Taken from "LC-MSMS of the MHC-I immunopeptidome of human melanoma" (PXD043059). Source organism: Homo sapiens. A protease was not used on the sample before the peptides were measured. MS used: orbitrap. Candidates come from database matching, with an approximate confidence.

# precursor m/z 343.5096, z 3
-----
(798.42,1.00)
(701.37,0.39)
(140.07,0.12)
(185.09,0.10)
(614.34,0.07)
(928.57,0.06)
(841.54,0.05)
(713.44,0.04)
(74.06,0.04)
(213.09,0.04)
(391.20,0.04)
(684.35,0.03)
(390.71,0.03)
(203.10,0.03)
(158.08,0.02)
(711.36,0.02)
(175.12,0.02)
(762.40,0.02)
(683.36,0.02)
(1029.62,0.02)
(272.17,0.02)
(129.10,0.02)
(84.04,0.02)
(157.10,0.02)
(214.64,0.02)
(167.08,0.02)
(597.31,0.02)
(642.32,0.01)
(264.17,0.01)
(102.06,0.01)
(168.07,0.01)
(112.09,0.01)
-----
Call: ETPSGERPR - almost certain
Modifications: none; Elemental formula: C41H69N15O16; Error: +2.2 ppm; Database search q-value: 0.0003; Protein: General transcription factor 3C polypeptide 2 (GTF3C2, Q8WUA4); Protein positions: 176-184; Organism: Homo sapiens; Neutral mass: 1027.507 Da; Residues whose order the peaks leave open: E1-T2, G5-E6
Marked peaks:
74.06: immonium T
84.04: immonium E-H2O
102.06: a1
112.09: immonium R-NH3
157.10: internal PS-CO
167.08: internal PS-H2O
175.12: y1
185.09: internal PS
203.10: a2
213.09: b2-H2O
214.64: y3 2+
272.17: y2
390.71: y7-H2O 2+
391.20: y7-NH3 2+
597.31: y5-NH3
614.34: y5
683.36: y6-H2O
684.35: y6-NH3
701.37: y6
798.42: y7